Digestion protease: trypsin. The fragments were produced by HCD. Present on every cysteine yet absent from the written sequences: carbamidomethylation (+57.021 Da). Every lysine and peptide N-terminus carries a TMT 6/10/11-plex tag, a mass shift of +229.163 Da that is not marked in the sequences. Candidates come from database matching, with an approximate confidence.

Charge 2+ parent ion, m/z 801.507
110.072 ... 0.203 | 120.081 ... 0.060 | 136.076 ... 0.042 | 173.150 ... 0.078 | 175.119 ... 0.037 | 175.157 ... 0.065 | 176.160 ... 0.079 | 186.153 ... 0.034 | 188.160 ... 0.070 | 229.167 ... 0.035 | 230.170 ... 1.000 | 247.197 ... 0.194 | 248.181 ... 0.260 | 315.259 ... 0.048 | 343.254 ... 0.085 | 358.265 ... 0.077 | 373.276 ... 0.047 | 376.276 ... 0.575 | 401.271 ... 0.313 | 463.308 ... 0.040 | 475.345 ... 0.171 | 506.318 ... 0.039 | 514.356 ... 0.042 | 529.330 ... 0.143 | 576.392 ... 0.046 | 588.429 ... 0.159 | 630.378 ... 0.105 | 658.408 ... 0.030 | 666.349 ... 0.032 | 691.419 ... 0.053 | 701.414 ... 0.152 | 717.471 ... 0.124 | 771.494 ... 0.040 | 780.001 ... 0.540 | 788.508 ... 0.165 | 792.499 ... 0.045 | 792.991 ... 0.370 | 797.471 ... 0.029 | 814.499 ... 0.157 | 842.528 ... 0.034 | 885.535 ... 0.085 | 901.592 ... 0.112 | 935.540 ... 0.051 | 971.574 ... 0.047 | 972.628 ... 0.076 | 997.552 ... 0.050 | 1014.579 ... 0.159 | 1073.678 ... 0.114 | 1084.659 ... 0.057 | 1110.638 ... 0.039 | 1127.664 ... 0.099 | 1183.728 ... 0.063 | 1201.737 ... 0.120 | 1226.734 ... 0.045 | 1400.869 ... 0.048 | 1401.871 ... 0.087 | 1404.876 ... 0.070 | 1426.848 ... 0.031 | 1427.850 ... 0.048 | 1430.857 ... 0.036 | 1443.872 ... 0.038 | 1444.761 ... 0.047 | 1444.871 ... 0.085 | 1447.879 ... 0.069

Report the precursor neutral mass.
The calculation (m/z − 1.00728) × 2 returns 1600.999 Da.

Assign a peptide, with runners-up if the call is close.
ISRLDAELVK - 90%; alternatively ISRDLAELVK - 10%
Two adjacent residues could be the other way round.

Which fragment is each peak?
376.28: y1, 475.35: y2, 588.43: y3, 717.47: y4, 788.51: y5, 630.38: y9^2+, 343.25: b1, 814.50: b5, 885.54: b6, 1014.58: b7, 1127.66: b8, 1226.73: b9, 358.27: y1-18, 797.47: b5-17, 997.55: b7-17, 1110.64: b8-17, 315.26: a1, 792.50: parent-18^2+, 792.99: parent-17^2+, 230.17: cleaved tag